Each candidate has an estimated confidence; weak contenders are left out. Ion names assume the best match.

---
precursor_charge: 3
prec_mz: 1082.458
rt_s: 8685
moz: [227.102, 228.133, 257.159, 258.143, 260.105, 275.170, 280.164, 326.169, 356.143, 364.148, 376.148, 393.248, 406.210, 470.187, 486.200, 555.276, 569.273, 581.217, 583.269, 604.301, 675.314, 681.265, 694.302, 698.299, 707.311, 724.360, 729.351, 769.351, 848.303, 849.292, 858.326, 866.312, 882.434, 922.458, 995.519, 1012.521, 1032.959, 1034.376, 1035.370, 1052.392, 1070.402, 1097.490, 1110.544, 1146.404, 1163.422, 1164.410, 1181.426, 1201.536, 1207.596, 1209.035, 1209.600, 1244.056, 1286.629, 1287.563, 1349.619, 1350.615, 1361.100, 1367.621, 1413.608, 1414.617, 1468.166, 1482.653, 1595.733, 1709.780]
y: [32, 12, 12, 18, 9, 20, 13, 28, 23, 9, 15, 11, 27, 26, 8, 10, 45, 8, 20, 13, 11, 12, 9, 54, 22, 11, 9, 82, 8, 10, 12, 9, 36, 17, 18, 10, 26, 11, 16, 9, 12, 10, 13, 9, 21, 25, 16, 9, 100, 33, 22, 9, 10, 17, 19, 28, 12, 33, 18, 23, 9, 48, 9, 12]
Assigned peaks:
| m/z | ion |
|---|---|
| 227.10 | int(EP) |
| 228.13 | int(NL) |
| 257.16 | y(2)-H2O |
| 258.14 | y(2)-NH3 |
| 260.11 | int(MQ) |
| 275.17 | y(2) |
| 326.17 | int(PDL) |
| 356.14 | int(EPE) |
| 364.15 | int(AEY) |
| 406.21 | y(3) |
| 470.19 | int(PEEN) |
| 486.20 | int(LDC[Carbamidomethyl]P) |
| 569.27 | y(4) |
| 583.27 | int(PEENL) |
| 604.30 | y(10)²⁺ |
| 675.31 | y(11)-H2O²⁺ |
| 698.30 | int(PEENLD) |
| 769.35 | y(6) |
| 848.30 | b(8)-H2O |
| 849.29 | b(8)-NH3 |
| 866.31 | b(8) |
| 882.43 | y(7) |
| 995.52 | y(8) |
| 1032.96 | y(17)²⁺ |
| 1034.38 | b(9)-H2O |
| 1035.37 | b(9)-NH3 |
| 1052.39 | b(9) |
| 1097.49 | y(18)²⁺ |
| 1110.54 | y(9) |
| 1163.42 | b(10)-H2O |
| 1164.41 | b(10)-NH3 |
| 1181.43 | b(10) |
| 1207.60 | y(10) |
| 1349.62 | y(11)-H2O |
| 1350.62 | y(11)-H2O isotope |
| 1367.62 | y(11) |
| 1482.65 | y(12) |
| 1595.73 | y(13) |
| 1709.78 | y(14) |
Peptide matches:
  GFSDEDNTWEPEENLDC[Carbamidomethyl]PDLIAEYMQK, 99%
PTMs: carbamidomethylation on C17
Chemical formula: C139H201N33O53S2
Cleavages seen: 15 of 26
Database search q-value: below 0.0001
Protein's organism: Sparus aurata
Observed mass: 3244.352 Da

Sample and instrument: Taxonomy: Sparus aurata. Experimental condition: material: skin mucus; treatment: hypoxia. Protein digestion was performed with trypsin. Instrument = Q Exactive.